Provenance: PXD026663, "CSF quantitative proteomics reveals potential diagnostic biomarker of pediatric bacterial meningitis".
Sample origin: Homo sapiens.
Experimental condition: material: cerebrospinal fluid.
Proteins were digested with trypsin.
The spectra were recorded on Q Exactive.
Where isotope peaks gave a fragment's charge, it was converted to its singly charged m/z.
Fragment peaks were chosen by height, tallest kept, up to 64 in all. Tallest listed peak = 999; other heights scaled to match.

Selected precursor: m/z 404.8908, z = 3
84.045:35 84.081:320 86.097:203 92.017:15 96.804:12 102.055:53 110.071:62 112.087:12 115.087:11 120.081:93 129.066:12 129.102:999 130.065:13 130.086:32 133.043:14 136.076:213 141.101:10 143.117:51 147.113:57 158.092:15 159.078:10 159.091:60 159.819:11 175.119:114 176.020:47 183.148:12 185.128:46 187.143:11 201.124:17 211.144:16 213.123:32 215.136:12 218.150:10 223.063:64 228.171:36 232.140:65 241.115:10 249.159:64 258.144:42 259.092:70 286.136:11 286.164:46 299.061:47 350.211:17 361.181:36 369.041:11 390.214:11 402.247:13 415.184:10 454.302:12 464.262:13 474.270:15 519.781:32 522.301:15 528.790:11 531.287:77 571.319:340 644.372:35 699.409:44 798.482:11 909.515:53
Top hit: [+57.0215]-VEEVKPLEGR - 0.85
Modified residues: carbamidomethylation on the N-terminus
Elemental formula: C52H89N15O18
Calculated monoisotopic mass: 1211.6510 Da
Mass error: -0.4 ppm
Protein match: Neural cell adhesion molecule L1-like protein (CHL1, O00533)
Species: Homo sapiens
Neutral mass: 1211.651 Da
Peak labels: y1 (175.119); y2 (232.140); y3 (361.181); y4 (474.270); y5 (571.319); y5 2+ (286.164); y6 (699.409); y6 2+ (350.211); y7 (798.482); y8 2+ (464.262); y9 2+ (528.790); b2 (286.136); b3 (415.184); b9 2+ (519.781); y1-NH3 (158.092); y8-H2O (909.515); a1 (129.102); a2 (258.144); PL-CO internal (183.148); PL internal (211.144); VK internal (228.171); EE internal (259.092); imm E-H2O (84.045); imm K-NH3 (84.081); imm L/I (86.097); imm E (102.055); imm R-NH3 (112.087)